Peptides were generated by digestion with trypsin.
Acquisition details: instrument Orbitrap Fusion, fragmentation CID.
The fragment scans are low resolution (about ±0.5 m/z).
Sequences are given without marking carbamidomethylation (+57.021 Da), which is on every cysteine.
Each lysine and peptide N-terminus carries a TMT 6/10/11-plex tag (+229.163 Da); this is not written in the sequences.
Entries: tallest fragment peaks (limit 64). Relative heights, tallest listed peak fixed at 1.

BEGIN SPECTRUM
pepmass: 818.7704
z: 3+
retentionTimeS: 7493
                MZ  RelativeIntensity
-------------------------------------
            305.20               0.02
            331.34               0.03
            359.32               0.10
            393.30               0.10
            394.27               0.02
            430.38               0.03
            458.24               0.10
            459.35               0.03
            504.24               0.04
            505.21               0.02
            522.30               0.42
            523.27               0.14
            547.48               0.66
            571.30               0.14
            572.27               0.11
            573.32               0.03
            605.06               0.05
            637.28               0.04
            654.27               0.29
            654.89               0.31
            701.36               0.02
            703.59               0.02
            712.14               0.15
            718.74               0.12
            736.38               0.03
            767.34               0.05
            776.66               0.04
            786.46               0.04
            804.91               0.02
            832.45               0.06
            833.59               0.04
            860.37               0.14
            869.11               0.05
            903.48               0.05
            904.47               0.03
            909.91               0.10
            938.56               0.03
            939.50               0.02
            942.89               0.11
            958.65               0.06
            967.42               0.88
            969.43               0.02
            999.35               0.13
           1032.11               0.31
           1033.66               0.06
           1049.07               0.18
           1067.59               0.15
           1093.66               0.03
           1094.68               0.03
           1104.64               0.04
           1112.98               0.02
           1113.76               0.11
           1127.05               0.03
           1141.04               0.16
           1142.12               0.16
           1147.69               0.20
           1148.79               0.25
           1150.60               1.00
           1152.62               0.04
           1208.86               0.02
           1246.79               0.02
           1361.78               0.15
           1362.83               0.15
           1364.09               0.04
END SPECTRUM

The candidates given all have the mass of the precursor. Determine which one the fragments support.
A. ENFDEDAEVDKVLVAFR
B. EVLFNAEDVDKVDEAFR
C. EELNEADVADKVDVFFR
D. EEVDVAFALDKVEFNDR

Selected: B, EVLFNAEDVDKVDEAFR. Matching b and y ions: 5 for A, 28 for B, 2 for C and 3 for D.

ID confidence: confident
Labelled peaks:
393.30: y3
522.30: y4
637.28: y5
736.38: y6
1093.66: y7
547.48: y7²⁺
1208.86: y8
605.06: y8²⁺
654.27: y9²⁺
712.14: y10²⁺
776.66: y11²⁺
869.11: y13²⁺
942.89: y14²⁺
999.35: y15²⁺
359.32: b1
458.24: b2
571.30: b3
832.45: b5
903.48: b6
1147.69: b8
1246.79: b9
1361.78: b10
909.91: b12²⁺
967.42: b13²⁺
1141.04: b16²⁺
305.20: y2-NH3
504.24: y4-H2O
331.34: a1
430.38: a2
394.27: y3 iso1
459.35: b2 iso1
523.27: y4 iso1
833.59: b5 iso1
904.47: b6 iso1
1094.68: y7 iso1
1362.83: b10 iso1